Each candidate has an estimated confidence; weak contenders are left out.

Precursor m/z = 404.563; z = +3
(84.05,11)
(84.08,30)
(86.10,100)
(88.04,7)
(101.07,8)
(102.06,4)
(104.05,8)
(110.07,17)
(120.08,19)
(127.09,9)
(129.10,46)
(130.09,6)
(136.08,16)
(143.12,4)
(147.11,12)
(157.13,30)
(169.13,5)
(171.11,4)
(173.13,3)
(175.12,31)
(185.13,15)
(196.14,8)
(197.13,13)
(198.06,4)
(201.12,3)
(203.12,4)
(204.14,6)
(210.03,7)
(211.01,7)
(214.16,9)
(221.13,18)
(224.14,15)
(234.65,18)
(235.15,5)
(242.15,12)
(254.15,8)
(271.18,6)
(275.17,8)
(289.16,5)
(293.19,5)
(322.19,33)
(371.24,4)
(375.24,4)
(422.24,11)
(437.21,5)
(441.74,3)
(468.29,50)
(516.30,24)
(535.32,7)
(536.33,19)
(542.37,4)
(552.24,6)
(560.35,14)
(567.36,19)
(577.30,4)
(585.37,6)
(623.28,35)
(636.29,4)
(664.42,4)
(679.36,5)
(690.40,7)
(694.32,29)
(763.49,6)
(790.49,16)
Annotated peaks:
mz,ion
147.11,y1 +K
375.24,y3 +GK(carb)
585.37,y5 +PL
293.19,y5(2+)
242.15,b2 +LQ
129.10,y1-H2O
130.09,y1-NH3
441.74,y8-NH3(2+)
224.14,b2-H2O
214.16,a2
84.05,imm(Q-NH3)
84.08,imm(K-NH3)
86.10,imm(L/I)
88.04,imm(D)
101.07,imm(Q)
Rank 1: LQAQADPLGK(carb)K
Estimated confidence: 40%
Observed mass: 1210.667 Da

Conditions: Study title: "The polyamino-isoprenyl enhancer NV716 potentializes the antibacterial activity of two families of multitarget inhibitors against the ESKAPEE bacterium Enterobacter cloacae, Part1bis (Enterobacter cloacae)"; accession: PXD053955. Sample origin: Enterobacter cloacae. Sample conditions: strain: ATCC 23355; material: cell lysate; extract: streptavidin enrichment of click-labelled proteins. The protein sample was treated with trypsin for digestion. The spectra were recorded on Q Exactive Plus. The peak lists were processed by MaxQuant, which moves fragments of known charge to their 1+ m/z.